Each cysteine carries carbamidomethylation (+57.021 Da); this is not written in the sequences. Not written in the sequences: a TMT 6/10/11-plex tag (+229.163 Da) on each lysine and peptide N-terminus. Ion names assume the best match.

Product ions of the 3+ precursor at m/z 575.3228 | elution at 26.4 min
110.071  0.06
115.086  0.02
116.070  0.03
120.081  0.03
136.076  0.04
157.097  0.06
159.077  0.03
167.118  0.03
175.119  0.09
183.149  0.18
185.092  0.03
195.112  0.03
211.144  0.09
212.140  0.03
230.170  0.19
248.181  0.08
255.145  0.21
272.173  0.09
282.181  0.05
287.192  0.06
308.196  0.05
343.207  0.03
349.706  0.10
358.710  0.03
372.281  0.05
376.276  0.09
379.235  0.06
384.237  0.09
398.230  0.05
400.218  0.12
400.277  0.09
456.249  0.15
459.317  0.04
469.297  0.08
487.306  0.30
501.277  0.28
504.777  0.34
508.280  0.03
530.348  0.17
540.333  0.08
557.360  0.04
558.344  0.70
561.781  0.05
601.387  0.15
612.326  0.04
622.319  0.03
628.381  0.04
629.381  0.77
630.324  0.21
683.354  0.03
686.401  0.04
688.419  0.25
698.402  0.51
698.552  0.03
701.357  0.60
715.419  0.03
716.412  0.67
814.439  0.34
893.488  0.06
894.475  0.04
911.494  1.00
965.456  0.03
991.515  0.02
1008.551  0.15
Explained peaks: 175.119 is y1; 272.173 is y2; 343.207 is y3; 501.277 is y5; 630.324 is y6; 701.357 is y7; 814.439 is y8; 911.494 is y9; 456.249 is y9 2+; 1008.551 is y10; 504.777 is y10 2+; 287.192 is b1; 400.277 is b2; 487.306 is b3; 558.344 is b4; 629.381 is b5; 716.412 is b6; 255.145 is y2-NH3; 683.354 is y7-H2O; 893.488 is y9-H2O; 894.475 is y9-NH3; 991.515 is y10-NH3; 469.297 is b3-H2O; 540.333 is b4-H2O; 698.402 is b6-H2O; 372.281 is a2; 459.317 is a3; 530.348 is a4; 601.387 is a5; 688.419 is a6; 157.097 is int. SP-CO; 159.077 is int. SA; 167.118 is int. PP-CO; 183.149 is int. PL-CO; 185.092 is int. SP; 195.112 is int. PP; 211.144 is int. PL; 282.181 is int. PLA; 308.196 is int. PPL; 379.235 is int. PPLA; 230.170 is intact tag
Suggested sequence: GLSAASPPLAETGAPR 0.99
Mods: only the fixed ones; Elemental formula: C72[13C]4H127N20[15N]O24; Calculated monoisotopic mass: 1722.9467 Da; Mass error: -0.1 ppm; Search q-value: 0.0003; From protein: ProSAAS (PCSK1N, Q9UHG2); Protein positions: 42-57; Protein's organism: Homo sapiens; Observed mass: 1722.947 Da

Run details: The sample was prepared from Homo sapiens. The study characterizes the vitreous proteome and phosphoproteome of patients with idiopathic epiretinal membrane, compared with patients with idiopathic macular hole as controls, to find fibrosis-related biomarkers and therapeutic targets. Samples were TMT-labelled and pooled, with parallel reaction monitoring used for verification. Recorded for this sample: material: vitreous humor. Protein digestion was performed with trypsin. Data were collected with HCD fragmentation on Orbitrap Exploris 480.